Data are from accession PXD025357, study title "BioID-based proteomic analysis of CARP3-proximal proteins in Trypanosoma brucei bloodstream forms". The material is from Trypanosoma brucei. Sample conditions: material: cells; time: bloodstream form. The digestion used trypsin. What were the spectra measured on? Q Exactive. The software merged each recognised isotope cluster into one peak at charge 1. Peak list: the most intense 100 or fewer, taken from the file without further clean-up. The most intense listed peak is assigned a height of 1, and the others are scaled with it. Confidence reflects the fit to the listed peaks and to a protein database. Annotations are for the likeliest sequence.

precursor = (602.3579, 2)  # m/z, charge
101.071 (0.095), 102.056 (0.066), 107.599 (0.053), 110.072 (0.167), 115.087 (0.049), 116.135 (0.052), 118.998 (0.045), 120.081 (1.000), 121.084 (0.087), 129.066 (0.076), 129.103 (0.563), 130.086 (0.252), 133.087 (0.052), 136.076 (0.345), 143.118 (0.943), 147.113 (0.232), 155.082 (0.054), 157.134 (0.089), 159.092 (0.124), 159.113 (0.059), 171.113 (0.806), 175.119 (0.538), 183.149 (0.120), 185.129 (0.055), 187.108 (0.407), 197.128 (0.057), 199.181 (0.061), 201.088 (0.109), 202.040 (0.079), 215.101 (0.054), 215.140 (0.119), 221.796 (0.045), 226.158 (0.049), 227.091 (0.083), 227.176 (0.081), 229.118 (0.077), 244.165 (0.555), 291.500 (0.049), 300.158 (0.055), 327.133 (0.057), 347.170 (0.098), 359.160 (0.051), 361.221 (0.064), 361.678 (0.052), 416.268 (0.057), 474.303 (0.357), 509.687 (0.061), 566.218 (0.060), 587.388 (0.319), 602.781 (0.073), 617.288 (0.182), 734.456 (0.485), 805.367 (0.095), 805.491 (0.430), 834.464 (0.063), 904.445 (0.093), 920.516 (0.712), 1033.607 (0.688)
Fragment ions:
- imm F, 120.08
- imm F M+1, 121.08
- a2+, 143.12
- int. SV-CO, 159.11
- b2+, 171.11
- y1+, 175.12
- int. SV, 187.11
- int. II-CO, 199.18
- int. II, 227.18
- int. LD, 229.12
- int. LDA, 300.16
- y3+, 361.22
- y4+, 474.30
- y5+, 587.39
- y6+, 734.46
- y7+, 805.49
- y8+, 920.52
- y9+, 1033.61
Potential peptides:
* AVLDAFIISVR [very high]
PTMs: none
Monoisotopic mass: 1202.7023 Da
Mass error: -0.9 ppm
Share of listed intensity explained: 61%
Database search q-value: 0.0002
Protein's organism: Trypanosoma brucei
Precursor neutral mass: 1202.701 Da